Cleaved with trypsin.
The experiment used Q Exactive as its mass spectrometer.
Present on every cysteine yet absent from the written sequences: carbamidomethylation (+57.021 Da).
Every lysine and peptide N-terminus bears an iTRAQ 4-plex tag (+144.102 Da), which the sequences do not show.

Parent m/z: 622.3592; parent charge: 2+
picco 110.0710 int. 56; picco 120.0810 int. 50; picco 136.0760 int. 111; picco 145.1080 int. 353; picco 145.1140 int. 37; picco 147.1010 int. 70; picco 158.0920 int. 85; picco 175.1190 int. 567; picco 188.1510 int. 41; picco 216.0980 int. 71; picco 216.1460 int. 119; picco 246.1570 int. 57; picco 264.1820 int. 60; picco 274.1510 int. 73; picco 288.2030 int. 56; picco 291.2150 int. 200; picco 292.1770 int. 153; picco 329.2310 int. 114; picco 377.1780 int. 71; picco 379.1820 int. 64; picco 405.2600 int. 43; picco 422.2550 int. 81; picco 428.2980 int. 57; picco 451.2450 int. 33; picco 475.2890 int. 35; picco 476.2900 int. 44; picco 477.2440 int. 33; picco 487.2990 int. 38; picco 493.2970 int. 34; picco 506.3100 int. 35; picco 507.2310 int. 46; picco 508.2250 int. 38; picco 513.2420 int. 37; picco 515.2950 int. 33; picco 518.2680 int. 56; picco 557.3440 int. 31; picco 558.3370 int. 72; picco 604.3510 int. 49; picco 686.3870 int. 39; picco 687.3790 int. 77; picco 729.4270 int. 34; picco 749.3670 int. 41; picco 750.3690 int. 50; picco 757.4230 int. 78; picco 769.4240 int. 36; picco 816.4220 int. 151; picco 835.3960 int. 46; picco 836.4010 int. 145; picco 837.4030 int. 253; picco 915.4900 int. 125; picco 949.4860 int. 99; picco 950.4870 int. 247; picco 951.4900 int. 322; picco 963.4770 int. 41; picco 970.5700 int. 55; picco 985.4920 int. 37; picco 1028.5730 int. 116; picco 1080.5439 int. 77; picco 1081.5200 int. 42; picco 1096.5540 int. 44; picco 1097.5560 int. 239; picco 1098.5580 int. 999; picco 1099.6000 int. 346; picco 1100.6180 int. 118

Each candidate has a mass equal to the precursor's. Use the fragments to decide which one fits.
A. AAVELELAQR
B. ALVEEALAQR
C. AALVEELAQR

B, ALVEEALAQR. Series b and y, matched ions: 7 for A, 13 for B and 5 for C.

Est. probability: 99%
Peak labels: 175.1190 -> y1, 487.2990 -> y4, 558.3370 -> y5, 687.3790 -> y6, 816.4220 -> y7, 915.4900 -> y8, 1028.5730 -> y9, 216.1460 -> b1, 329.2310 -> b2, 428.2980 -> b3, 557.3440 -> b4, 686.3870 -> b5, 757.4230 -> b6, 158.0920 -> y1-NH3, 188.1510 -> a1, 729.4270 -> a6, 145.1080 -> tag ion